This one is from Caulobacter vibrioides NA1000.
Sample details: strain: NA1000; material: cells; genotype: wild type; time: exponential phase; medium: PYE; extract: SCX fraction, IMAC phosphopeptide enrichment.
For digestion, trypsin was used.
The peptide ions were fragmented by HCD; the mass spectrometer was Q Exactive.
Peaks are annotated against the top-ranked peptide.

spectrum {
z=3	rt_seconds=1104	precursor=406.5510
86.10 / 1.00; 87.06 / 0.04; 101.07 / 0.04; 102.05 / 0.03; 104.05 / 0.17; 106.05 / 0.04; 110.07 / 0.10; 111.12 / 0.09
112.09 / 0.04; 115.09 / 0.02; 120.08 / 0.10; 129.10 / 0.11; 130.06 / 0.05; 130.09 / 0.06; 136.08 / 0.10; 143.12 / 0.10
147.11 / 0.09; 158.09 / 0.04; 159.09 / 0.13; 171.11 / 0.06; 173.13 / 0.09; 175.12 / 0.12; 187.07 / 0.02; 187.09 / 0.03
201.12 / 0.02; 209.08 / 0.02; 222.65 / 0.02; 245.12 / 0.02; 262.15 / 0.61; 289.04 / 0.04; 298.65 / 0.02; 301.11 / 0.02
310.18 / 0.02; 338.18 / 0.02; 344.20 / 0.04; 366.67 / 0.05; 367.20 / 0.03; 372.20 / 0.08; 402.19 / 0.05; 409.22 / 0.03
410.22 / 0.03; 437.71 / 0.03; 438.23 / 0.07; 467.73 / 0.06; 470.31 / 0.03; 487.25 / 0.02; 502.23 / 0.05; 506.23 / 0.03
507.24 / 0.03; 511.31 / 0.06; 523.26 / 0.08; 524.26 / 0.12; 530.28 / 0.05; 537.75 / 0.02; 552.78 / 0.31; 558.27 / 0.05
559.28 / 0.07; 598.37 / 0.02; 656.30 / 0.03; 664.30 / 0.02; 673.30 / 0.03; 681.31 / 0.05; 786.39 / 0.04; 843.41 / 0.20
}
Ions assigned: y1 at 175.12, y2 at 262.15, y5 at 664.30, y7(2+) at 467.73, y8(2+) at 524.26, y9(2+) at 552.78, b2 at 171.11, y1-NH3 at 158.09, y2-NH3 at 245.12, y6-NH3(2+) at 402.19, a2 at 143.12, int NRT at 372.20, int NRTW at 558.27, Imm-L/I at 86.10, Imm-N at 87.06, Imm-R-NH3 at 112.09, Imm-W at 159.09
Likeliest peptide: LGINRTWDSR [99%]
Modifications: none | Mass error: -0.1 ppm | Matched intensity: 55% | Backbone bonds with an ion: 6 of 9 | Protein match: Small ribosomal subunit protein uS3 (rpsC, B8H4E0) | Residues: 12-21 | Neutral mass: 1216.631 Da